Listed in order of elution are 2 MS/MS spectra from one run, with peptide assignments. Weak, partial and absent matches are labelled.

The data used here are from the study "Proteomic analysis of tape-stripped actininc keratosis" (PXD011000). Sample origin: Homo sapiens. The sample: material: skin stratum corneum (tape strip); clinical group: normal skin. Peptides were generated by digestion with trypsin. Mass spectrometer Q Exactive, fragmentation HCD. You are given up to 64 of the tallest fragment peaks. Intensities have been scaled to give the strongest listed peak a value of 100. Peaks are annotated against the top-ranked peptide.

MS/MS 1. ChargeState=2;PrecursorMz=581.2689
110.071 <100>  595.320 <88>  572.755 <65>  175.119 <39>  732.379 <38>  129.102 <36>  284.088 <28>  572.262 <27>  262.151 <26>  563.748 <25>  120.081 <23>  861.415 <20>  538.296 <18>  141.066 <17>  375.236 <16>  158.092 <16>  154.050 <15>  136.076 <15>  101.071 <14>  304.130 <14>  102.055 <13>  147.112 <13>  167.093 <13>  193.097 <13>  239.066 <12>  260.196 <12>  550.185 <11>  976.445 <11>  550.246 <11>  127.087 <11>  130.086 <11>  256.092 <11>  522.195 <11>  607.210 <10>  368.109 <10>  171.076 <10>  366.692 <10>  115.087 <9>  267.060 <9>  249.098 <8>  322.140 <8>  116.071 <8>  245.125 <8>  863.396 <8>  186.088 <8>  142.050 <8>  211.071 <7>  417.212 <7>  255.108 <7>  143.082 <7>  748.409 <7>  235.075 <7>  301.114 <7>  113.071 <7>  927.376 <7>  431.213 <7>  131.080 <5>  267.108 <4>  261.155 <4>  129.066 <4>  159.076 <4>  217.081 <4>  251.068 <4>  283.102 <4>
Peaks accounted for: y1 at 175.119, y2 at 262.151, y3 at 375.236, y4 at 538.296, y5 at 595.320, y6 at 732.379, y6²⁺ at 366.692, y7 at 861.415, y7²⁺ at 431.213, y8 at 976.445, b1 at 186.088, b2 at 301.114, y2-NH3 at 245.125, b2-H2O at 283.102, b2-NH3 at 284.088, b4-NH3 at 550.185, b5-NH3 at 607.210, a1 at 158.092, parent-H2O²⁺ at 572.262, parent-NH3²⁺ at 572.755, int(EH-H2O) at 249.098, int(EH) at 267.108, immonium Q at 101.071, immonium E at 102.055, immonium H at 110.071, immonium Y at 136.076
Interpretation: [Carbamidomethyl]-QDEHGYISR (very likely)
Precursor mass error: +1.9 ppm
Protein's organism: Homo sapiens

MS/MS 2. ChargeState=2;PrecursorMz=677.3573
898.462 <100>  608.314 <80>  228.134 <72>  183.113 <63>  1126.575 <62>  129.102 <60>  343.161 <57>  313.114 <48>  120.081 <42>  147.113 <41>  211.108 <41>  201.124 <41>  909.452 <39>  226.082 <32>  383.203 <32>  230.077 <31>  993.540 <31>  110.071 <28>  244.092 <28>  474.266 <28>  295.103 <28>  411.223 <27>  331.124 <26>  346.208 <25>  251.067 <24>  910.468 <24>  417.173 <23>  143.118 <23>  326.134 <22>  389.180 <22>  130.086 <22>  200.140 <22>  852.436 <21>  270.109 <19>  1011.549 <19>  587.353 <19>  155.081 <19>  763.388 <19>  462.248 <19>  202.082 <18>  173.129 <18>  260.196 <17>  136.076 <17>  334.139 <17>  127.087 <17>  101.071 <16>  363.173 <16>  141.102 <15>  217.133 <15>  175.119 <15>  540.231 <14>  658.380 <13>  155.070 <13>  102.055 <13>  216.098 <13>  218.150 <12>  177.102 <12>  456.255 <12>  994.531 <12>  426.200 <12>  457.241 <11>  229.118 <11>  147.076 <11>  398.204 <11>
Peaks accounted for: y1 at 147.113, y2 at 218.150, y3 at 346.208, y4 at 474.266, y5 at 587.353, y8 at 898.462, y9 at 1011.549, y10 at 1126.575, b2 at 228.134, b3 at 343.161, y1-H2O at 129.102, y1-NH3 at 130.086, y2-NH3 at 201.124, y4-H2O at 456.255, y4-NH3 at 457.241, y9-H2O at 993.540, b2-NH3 at 211.108, b3-NH3 at 326.134, a2 at 200.140, immonium Q at 101.071, immonium E at 102.055
Interpretation: LNDLE[Dehydrated]EALQQAK (toss-up); LNDLEE[Dehydrated]ALQQAK (toss-up)
Protein's organism: Homo sapiens